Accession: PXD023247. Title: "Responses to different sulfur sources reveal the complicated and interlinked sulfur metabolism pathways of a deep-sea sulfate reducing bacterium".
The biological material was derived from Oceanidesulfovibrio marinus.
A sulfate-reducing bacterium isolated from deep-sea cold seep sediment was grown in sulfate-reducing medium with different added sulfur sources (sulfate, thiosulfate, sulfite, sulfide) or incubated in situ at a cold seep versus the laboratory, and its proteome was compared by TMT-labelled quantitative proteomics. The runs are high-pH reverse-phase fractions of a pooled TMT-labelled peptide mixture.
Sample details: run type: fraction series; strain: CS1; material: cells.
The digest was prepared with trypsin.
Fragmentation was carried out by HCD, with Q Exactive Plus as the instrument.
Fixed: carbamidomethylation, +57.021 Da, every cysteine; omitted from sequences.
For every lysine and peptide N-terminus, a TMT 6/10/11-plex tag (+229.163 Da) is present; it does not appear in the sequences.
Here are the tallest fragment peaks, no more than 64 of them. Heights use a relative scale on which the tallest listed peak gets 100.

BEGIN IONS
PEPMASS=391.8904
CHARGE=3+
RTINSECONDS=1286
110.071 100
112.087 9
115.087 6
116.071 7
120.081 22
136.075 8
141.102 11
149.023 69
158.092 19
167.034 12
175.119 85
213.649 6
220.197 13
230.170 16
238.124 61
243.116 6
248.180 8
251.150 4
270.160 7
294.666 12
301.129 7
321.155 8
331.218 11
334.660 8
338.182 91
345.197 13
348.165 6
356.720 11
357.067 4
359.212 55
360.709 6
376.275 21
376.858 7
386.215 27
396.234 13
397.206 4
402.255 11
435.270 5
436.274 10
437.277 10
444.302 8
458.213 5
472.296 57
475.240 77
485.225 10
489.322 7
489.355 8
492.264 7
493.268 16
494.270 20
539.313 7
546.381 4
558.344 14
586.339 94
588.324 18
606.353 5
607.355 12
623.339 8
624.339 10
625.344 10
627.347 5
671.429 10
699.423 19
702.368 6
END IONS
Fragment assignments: [(110.071, "imm. H"), (112.087, "imm. R-NH3"), (136.075, "imm. Y"), (158.092, "y1-NH3+"), (175.119, "y1+"), (230.170, "tag ion"), (238.124, "y3++"), (251.150, "LH internal"), (294.666, "y4++"), (301.129, "HY internal"), (321.155, "y2-NH3+"), (331.218, "a1+"), (338.182, "y2+"), (359.212, "b1+"), (386.215, "parent-NH3+++"), (444.302, "a2+"), (458.213, "y3-NH3+"), (472.296, "b2+"), (475.240, "y3+"), (558.344, "a3+"), (586.339, "b3+"), (588.324, "y4+"), (671.429, "a4+"), (699.423, "b4+"), (702.368, "y5+")]
Peptide: ELNLHYR
ID confidence: near certain, 99%
Mods: only the fixed ones | Formula: C50[13C]4H85N14[15N]O14 | Error: -1.0 ppm | Cleavages seen: 6 of 6 | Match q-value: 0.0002 | Protein match: Serine--tRNA ligase (serS, A0A6P1ZL60) | Location: 312-318 | Species: Oceanidesulfovibrio marinus | Measured neutral mass: 1172.649 Da | Residues the ladder does not order: none